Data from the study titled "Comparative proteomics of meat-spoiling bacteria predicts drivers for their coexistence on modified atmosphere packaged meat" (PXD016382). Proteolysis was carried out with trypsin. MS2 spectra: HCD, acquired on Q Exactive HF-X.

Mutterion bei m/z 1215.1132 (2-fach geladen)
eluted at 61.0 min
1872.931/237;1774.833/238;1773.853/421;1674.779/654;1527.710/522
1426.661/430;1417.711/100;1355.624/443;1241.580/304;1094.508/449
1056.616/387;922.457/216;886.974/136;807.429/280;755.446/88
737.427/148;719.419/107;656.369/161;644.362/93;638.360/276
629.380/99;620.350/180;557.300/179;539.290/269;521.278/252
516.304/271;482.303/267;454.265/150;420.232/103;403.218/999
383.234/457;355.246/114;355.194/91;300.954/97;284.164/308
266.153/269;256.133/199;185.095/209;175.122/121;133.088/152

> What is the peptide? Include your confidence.
TTAPSVVVFTANFGDDYQLPMR
Chance of being right: 99%

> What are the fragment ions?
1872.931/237 y16;1774.833/238 unassigned;1773.853/421 y15;1674.779/654 y14;1527.710/522 y13
1426.661/430 y12;1417.711/100 unassigned;1355.624/443 y11;1241.580/304 y10;1094.508/449 y9
1056.616/387 unassigned;922.457/216 y7;886.974/136 unassigned;807.429/280 y6;755.446/88 b8
737.427/148 b8-H2O;719.419/107 unassigned;656.369/161 b7;644.362/93 y5;638.360/276 b7-H2O
629.380/99 unassigned;620.350/180 unassigned;557.300/179 b6;539.290/269 b6-H2O;521.278/252 unassigned
516.304/271 y4;482.303/267 int(PSVVV);454.265/150 unassigned;420.232/103 unassigned;403.218/999 y3
383.234/457 int(PSVV);355.246/114 unassigned;355.194/91 unassigned;300.954/97 unassigned;284.164/308 int(PSV)
266.153/269 int(PSV-H2O);256.133/199 b3-H2O;185.095/209 b2-H2O;175.122/121 y1;133.088/152 unassigned